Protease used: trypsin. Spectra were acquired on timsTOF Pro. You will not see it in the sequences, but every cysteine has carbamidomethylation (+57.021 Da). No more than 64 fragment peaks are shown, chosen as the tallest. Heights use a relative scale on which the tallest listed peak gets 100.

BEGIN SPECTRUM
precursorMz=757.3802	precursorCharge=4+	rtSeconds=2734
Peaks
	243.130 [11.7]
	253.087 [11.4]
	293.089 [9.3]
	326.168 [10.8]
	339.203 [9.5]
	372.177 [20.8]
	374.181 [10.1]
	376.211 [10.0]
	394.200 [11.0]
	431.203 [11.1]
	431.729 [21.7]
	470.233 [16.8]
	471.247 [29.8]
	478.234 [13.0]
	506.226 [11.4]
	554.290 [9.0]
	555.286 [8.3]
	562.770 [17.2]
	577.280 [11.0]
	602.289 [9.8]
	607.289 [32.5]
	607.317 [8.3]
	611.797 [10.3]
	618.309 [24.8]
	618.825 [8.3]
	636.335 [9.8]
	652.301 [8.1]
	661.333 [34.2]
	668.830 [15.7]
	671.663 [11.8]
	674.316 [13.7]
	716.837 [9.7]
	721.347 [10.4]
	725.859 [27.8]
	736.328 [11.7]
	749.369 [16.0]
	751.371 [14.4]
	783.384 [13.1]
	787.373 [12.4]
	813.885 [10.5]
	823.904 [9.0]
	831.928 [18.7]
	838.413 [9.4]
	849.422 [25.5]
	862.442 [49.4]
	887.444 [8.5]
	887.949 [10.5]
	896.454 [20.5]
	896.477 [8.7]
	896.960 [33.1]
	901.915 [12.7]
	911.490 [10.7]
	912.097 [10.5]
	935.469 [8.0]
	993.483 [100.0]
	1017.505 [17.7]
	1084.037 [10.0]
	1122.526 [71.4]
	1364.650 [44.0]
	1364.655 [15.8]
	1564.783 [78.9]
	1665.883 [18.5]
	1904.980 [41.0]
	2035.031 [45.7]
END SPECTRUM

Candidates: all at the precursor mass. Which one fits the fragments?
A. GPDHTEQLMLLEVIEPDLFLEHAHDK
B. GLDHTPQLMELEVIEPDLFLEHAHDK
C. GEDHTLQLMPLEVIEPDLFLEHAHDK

GLDHTPQLMELEVIEPDLFLEHAHDK, choice B. The counts of b and y ions that match are 13 for A, 18 for B and 13 for C.

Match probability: 99%
Assigned peaks:
339.203: internal PQL
372.177: internal ELE
431.729: b8(2+)
470.233: y4
471.247: internal ELEV
555.286: y9(2+)
607.289: y5
618.309: b11(2+)
661.333: y11(2+)
674.316: b12-17(2+)
716.837: y12-18(2+)
725.859: y12(2+)
736.328: y6
749.369: b7
831.928: y14(2+)
849.422: y7
862.442: b8
887.444: y15-18(2+)
887.949: y15-17(2+)
896.454: y15(2+)
896.960: y15(2+)+i
993.483: b9
1017.505: y17(2+)
1122.526: b10
1364.650: b12
1904.980: y16